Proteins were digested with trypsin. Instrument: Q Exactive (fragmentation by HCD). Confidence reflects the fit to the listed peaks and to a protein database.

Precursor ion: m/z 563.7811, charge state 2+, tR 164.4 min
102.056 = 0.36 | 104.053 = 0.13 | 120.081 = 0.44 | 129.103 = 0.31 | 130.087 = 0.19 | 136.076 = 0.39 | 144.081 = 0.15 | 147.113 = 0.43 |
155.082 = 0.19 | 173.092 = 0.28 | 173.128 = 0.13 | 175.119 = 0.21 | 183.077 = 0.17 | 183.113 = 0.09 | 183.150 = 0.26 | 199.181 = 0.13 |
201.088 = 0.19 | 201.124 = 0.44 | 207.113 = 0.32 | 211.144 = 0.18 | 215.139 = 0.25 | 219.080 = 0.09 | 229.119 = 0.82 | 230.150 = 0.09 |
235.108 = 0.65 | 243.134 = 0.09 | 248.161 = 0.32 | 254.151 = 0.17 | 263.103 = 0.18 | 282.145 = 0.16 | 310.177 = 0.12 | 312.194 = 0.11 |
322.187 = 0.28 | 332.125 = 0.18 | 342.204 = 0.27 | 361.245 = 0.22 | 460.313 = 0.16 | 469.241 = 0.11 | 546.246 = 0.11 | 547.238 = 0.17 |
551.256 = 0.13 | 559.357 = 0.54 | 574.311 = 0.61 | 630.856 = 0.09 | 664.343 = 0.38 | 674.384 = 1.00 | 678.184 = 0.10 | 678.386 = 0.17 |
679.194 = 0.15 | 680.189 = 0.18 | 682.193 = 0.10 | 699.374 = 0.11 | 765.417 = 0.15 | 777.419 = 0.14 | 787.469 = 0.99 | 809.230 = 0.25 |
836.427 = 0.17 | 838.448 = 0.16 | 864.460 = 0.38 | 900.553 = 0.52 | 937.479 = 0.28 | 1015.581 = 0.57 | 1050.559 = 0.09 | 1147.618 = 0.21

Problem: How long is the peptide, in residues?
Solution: A total of 9 residues.

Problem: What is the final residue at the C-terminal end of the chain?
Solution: R = arginine.

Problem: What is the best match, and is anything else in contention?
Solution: DFSILNDFR (confident)

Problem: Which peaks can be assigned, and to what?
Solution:
y1 175.119
y2 322.187
y4 551.256
y5 664.343
y6 777.419
y7 864.460
b2 263.103
b3-H2O 332.125
a2 235.108
immonium F 120.081